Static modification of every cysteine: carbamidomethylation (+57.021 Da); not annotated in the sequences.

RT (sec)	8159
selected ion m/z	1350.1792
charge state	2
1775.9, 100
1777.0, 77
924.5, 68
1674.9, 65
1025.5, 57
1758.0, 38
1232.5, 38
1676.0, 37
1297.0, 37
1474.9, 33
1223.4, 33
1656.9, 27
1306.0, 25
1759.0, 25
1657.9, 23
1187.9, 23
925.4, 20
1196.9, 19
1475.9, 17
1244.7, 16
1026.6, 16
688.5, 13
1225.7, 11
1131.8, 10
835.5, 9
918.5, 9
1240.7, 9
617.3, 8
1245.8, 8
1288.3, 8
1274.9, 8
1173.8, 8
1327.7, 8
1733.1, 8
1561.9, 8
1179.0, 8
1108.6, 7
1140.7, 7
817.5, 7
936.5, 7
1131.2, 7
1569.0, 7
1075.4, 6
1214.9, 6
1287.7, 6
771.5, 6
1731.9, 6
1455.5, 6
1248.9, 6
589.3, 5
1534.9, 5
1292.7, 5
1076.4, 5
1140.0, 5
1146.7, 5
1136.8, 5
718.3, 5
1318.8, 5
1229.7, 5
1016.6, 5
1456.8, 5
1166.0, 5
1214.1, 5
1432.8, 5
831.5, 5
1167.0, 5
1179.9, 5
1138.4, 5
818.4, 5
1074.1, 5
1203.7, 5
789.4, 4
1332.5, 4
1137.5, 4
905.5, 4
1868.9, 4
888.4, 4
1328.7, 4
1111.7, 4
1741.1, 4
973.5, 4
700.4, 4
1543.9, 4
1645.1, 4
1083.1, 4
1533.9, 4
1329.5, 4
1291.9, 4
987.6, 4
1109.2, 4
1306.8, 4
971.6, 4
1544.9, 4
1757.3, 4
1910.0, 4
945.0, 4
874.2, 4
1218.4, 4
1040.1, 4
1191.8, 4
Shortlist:
1. LEAGLPLHGQDLTESITPYEGGIAFA, 0.98
Modified residues: none | Theoretical neutral mass: 2698.3490 Da | Precursor mass error: -1.9 ppm | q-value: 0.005 | Organism: Staphylococcus aureus | Cleavage: one end was not made by the enzyme | Residues the ladder does not order: L1-L5, P6-H8, G9-Q10, D11-L12, T13-E14, P18-I23
Peak identities:
b8: 831.5
y9: 924.5
y9 13C: 925.4
b10: 1016.6
y10: 1025.5
y10 13C: 1026.6
y21++: 1108.6
b11 or b22-NH3++: 1131.8
b23++: 1196.9
y12: 1225.7
b24++: 1232.5
b12: 1244.7
b12 13C: 1245.8
b25++: 1306.0
b13-H2O: 1327.7
b14-H2O: 1456.8
b14: 1474.9
b14 13C: 1475.9
b15: 1561.9
b16-H2O: 1656.9
b16: 1674.9
b16 13C: 1676.0
b17-H2O: 1758.0
b17-H2O 13C: 1759.0
b17: 1775.9
b17 13C: 1777.0
y18: 1868.9

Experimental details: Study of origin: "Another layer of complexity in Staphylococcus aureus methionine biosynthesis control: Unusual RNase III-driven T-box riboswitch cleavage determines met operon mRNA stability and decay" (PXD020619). The sample is from Staphylococcus aureus subsp. aureus str. Newman. Sample conditions: strain: Newman; material: cells; medium: chemically defined medium without methionine; treatment: methionine addition after methionine deprivation; dose: 10 mM methionine; time: 240 min after methionine addition; method: Orbitrap Elite, label-free. Digestion protease: trypsin. The fragmentation method was CID. Fragments were measured at unit resolution, so match them within 0.5 m/z.